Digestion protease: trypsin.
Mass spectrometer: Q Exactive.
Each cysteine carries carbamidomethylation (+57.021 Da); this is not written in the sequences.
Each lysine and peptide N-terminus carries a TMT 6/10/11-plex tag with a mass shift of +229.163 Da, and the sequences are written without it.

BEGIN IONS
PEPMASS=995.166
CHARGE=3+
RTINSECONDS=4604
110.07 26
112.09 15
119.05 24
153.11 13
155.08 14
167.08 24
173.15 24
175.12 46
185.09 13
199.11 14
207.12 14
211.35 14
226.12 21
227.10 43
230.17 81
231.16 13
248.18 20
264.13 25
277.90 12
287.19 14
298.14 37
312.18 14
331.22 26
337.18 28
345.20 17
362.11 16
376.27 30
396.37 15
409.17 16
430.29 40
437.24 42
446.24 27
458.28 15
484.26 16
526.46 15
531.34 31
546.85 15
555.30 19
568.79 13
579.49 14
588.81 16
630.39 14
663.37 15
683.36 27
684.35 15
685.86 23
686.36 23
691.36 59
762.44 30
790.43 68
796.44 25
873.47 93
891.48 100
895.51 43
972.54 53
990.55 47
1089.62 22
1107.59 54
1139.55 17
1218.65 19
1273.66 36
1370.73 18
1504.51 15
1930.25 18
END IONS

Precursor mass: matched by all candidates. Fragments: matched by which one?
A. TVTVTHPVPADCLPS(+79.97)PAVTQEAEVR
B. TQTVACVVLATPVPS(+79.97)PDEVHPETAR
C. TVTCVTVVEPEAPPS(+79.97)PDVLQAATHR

Option: C; peptide: TVTCVTVVEPEAPPS(+79.97)PDVLQAATHR.

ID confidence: 0.99
Fragment ions:
175.12,y_1
312.18,y_2
484.26,y_4
555.30,y_5
683.36,y_6
796.44,y_7
895.51,y_8
1107.59,y_10
331.22,b_1
430.29,b_2
531.34,b_3
691.36,b_4
790.43,b_5
891.48,b_6
990.55,b_7
1089.62,b_8
1218.65,b_9
588.81,y_11-H3PO4^2
1273.66,y_12-H3PO4
1370.73,y_13-H3PO4
685.86,y_13-H3PO4^2
873.47,b_6-H2O
972.54,b_7-H2O
663.37,a_4
762.44,a_5
199.11,int. EP-CO
227.10,int. EP
298.14,int. PEA
362.11,int. PPS(+79.97)
110.07,imm H
112.09,imm R-NH3
230.17,intact tag
686.36,y_13-H3PO4^2 M+1